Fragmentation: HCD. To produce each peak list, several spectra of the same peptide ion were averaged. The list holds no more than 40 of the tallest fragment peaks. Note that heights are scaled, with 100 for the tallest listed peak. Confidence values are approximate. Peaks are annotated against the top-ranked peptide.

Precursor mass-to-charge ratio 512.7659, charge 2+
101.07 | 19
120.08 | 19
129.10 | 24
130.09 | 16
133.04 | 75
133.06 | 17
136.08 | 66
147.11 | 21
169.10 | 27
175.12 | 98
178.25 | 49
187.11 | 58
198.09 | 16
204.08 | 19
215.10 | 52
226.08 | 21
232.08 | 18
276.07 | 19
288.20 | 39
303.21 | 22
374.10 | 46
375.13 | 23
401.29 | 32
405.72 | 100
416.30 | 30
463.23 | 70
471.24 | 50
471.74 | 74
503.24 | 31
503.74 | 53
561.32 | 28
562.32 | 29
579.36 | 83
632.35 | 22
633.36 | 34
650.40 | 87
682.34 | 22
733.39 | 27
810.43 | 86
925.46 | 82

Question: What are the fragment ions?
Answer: 147.11 -> y1; 303.21 -> y2; 416.30 -> y3; 579.36 -> y4; 650.40 -> y5; 810.43 -> y6; 405.72 -> y6^2; 925.46 -> y7; 463.23 -> y7^2; 215.10 -> b2; 375.13 -> b3; 129.10 -> y1-18; 130.09 -> y1-17; 187.11 -> a2; 204.08 -> int. C[Carbamidomethyl]A-28; 232.08 -> int. C[Carbamidomethyl]A; 276.07 -> int. DC[Carbamidomethyl]; 133.04 -> imm C(cam); 136.08 -> imm Y

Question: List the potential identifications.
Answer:
- VDC[Carbamidomethyl]AYLRK (0.99)

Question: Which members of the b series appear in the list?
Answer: b2 and b3.

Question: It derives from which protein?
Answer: Keratin, type II cuticular Hb3 (KRT83, P78385), residues 220 to 227; the same sequence is also encoded elsewhere (other genes: 4).

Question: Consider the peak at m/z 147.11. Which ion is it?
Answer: m/z 147.11 is labelled y1, which refers to the last residue (K), charge 1+.

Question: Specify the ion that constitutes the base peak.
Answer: The identity of the m/z 405.72 peak is y6^2: the last 6 residues (CAYLRK), charge 2+.